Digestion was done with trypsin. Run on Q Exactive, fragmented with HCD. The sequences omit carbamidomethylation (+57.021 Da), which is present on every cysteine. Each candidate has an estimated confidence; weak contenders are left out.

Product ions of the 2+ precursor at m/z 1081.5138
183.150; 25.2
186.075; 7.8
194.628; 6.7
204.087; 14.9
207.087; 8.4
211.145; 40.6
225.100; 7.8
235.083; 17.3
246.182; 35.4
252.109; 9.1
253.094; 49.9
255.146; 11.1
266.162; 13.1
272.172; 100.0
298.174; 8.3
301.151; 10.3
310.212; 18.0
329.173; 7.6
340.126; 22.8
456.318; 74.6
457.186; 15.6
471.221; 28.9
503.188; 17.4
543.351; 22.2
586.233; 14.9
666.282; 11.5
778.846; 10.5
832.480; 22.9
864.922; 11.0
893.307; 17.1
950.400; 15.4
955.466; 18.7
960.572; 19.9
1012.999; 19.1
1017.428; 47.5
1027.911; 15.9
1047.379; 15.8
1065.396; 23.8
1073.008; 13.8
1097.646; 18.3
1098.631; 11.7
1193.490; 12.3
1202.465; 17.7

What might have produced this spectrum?
HN(deam)SYTCEATHKTSTSPIVK
Certainty: 98%

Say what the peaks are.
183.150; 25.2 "internal PI-CO"
186.075; 7.8 "?"
194.628; 6.7 "?"
204.087; 14.9 "?"
207.087; 8.4 "?"
211.145; 40.6 "internal PI"
225.100; 7.8 "a2"
235.083; 17.3 "b2-H2O"
246.182; 35.4 "y2"
252.109; 9.1 "?"
253.094; 49.9 "b2"
255.146; 11.1 "?"
266.162; 13.1 "internal HK"
272.172; 100.0 "?"
298.174; 8.3 "internal SPI"
301.151; 10.3 "?"
310.212; 18.0 "internal PIV"
329.173; 7.6 "?"
340.126; 22.8 "b3"
456.318; 74.6 "y4"
457.186; 15.6 "?"
471.221; 28.9 "?"
503.188; 17.4 "b4"
543.351; 22.2 "y5"
586.233; 14.9 "b5-H2O"
666.282; 11.5 "?"
778.846; 10.5 "?"
832.480; 22.9 "y8"
864.922; 11.0 "?"
893.307; 17.1 "b7"
950.400; 15.4 "?"
955.466; 18.7 "y17^2"
960.572; 19.9 "y9"
1012.999; 19.1 "?"
1017.428; 47.5 "?"
1027.911; 15.9 "?"
1047.379; 15.8 "b9-H2O"
1065.396; 23.8 "b9"
1073.008; 13.8 "prec-NH3^2"
1097.646; 18.3 "?"
1098.631; 11.7 "?"
1193.490; 12.3 "?"
1202.465; 17.7 "b10"

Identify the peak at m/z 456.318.
The m/z 456.318 peak is y4, meaning the last 4 residues (PIVK), charge 1+.

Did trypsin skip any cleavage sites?
The sequence shows 1: after K11.